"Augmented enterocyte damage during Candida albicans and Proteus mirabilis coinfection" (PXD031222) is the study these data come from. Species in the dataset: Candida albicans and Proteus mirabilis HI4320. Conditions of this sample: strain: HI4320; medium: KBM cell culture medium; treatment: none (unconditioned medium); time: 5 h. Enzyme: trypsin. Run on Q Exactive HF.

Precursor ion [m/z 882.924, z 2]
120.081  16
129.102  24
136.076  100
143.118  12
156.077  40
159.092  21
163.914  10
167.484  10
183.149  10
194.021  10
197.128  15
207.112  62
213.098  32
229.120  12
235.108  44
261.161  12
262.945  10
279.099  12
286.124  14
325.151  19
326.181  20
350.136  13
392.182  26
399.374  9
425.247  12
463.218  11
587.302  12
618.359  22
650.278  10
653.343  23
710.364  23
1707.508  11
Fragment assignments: Imm-Y = 136.076 | y1 = 156.077 | Imm-W = 159.092 | a2 = 207.112 | y2 = 213.098 | int(LD) = 229.120 | b2 = 235.108 | int(DY) = 279.099 | int(GPM) = 286.124 | y3 = 326.181 | int(YLD) = 392.182 | y4 = 425.247 | b4 = 463.218 | y6 = 653.343 | y7 = 710.364
Candidate peptides:
1) AYLDYVGSWGPMVLGH, 0.99
Modifications: none; Calculated mass: 1763.8341 Da; Matched intensity: 67%; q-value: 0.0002; Taxon: Proteus mirabilis; Neutral mass: 1763.833 Da; Cleavage: one end was not made by the enzyme